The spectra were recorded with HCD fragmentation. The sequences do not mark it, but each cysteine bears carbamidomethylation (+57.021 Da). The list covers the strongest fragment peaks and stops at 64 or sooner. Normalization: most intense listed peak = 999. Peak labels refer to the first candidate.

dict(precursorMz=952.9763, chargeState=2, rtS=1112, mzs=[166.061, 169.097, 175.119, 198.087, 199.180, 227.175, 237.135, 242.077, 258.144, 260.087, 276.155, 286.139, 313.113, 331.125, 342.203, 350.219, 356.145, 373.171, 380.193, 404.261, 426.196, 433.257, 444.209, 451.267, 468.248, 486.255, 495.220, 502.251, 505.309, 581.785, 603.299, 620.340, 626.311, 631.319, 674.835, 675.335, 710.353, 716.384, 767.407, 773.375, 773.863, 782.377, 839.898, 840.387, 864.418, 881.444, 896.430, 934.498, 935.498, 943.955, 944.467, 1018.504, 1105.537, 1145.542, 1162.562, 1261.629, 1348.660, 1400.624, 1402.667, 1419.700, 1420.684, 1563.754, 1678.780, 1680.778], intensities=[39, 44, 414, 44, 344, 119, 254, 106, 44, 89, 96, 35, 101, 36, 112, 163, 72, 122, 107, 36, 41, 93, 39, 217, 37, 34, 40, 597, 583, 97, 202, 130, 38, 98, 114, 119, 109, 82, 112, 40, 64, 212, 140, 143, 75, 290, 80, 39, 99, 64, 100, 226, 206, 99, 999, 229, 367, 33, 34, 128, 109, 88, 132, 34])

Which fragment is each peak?
y1 175.119, a2 199.180, b2 227.175, internal-DGS-H2O 242.077, internal-ASV 258.144, internal-DGS 260.087, internal-LDG 286.139, internal-DGSA 331.125, b3 342.203, internal-LDGS 373.171, y3 404.261, b5-H2O 468.248, b5 486.255, y4 505.309, y10++ 581.785, y5 620.340, b7-H2O 626.311, y11++ 631.319, y12++ 674.835, y12++ 13C 675.335, y13++ 710.353, y6 767.407, y15-H2O++ 773.375, y15-NH3++ 773.863, y15++ 782.377, y16++ 839.898, y7-NH3 864.418, y7 881.444, y17++ 896.430, prec-NH3++ 944.467, y8 1018.504, y9 1105.537, y10-NH3 1145.542, y10 1162.562, y11 1261.629, y12 1348.660, y13-NH3 1402.667, y13 1419.700, y15 1563.754, y16 1678.780

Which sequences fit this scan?
LLDGSASVGSHNFDTTKR [very high]

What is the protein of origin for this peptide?
Collagen alpha-1(VI) chain (COL6A1, P12109), residues 833 to 850.

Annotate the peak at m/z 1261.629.
The signal at m/z 1261.629 corresponds to y11, namely the last 11 residues (VGSHNFDTTKR), charge 1+.